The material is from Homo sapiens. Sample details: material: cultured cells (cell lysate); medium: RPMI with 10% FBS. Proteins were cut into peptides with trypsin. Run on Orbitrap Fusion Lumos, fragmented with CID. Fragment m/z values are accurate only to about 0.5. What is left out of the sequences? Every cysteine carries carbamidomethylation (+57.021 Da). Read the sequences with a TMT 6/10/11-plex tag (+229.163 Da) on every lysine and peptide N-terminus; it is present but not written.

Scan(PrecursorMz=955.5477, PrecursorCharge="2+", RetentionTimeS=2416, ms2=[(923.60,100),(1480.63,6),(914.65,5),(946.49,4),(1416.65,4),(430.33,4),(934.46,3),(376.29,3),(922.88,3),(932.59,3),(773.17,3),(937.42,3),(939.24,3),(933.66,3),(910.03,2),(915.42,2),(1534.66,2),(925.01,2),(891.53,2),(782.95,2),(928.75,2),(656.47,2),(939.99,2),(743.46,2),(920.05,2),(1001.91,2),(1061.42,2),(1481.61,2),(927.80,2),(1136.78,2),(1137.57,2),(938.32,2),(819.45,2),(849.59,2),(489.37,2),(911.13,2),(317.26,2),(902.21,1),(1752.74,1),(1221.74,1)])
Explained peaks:
y1 376.29
y2 489.37
y5 849.59
b1 317.26
b2 430.33
b4 656.47
b5 819.45
b6 932.59
b6-H2O 914.65
prec-H2O++ 946.49
Best match: SLPEYLENM(ox)VIK [high, 90%]
Molecular formula: C81[13C]8H146N16[15N]2O25S
Calculated monoisotopic mass: 1909.0636 Da
Bond coverage: 8 of 11
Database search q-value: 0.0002
Protein match: THO complex subunit 1 (THOC1, Q96FV9)
Protein positions: 517-528
Neutral mass: 1909.081 Da